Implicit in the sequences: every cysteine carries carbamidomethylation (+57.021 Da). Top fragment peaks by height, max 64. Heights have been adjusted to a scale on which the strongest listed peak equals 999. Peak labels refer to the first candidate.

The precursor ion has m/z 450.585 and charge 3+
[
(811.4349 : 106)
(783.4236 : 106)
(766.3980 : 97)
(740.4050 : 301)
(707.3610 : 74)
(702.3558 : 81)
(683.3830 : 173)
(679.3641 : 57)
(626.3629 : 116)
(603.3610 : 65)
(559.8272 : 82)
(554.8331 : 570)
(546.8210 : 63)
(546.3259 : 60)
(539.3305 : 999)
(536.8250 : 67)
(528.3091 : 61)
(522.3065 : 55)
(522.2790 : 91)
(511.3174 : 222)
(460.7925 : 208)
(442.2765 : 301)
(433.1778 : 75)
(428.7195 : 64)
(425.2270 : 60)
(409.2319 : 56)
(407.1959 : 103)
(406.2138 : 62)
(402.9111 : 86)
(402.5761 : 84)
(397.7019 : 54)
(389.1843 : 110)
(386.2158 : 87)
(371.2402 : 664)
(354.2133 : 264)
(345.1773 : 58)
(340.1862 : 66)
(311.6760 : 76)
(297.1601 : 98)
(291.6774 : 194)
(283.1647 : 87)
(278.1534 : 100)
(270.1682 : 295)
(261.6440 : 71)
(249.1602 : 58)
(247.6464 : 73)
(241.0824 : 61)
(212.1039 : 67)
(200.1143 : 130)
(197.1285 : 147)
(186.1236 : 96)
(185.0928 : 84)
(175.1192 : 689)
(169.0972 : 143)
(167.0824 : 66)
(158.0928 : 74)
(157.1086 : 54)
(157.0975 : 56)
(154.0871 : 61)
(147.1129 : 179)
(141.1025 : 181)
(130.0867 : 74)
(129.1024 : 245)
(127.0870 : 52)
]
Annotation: y5 at 539.3305, y1 at 175.1192, y3 at 371.2402, y8 at 740.4050, y4 at 442.2765, y5 2+ at 270.1682, y3-NH3 at 354.2133, internal PA-CO at 141.1025, y7 at 683.3830, internal PV at 197.1285, internal PA at 169.0972, b1 at 200.1143, y6 at 626.3629, y9 at 811.4349, b5-NH3 2+ at 297.1601, y3 2+ at 186.1236, b4-NH3 at 522.2790, internal SP at 185.0928, b7-NH3 at 707.3610, y1-NH3 at 158.0928, b4-NH3 2+ at 261.6440, internal PN at 212.1039, internal SP-H2O at 167.0824, b8 2+ at 406.2138, internal SP-CO at 157.0975, y5-NH3 at 522.3065, y1-H2O at 157.1086, b8-NH3 2+ at 397.7019
Top candidate: (carb)-RKPNAGGSPAPVR 99%
Mods: carbamylation on the N-terminus; Formula: C56H96N22O17; Monoisotopic mass: 1348.7324 Da; Bond coverage: 9 of 12; Precursor neutral mass: 1348.733 Da; Order not shown by the fragments: K2-N4, P11-V12

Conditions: The sample is from Homo sapiens. Conditions of this sample: clinical group: histologically normal; time: adult; material: CD4+ T cells; extract: basic reversed-phase peptide fractionation; method: basic reversed-phase fractionation, LTQ Orbitrap Elite; fraction: 20. The proteins were cleaved with trypsin. Fragmented by HCD.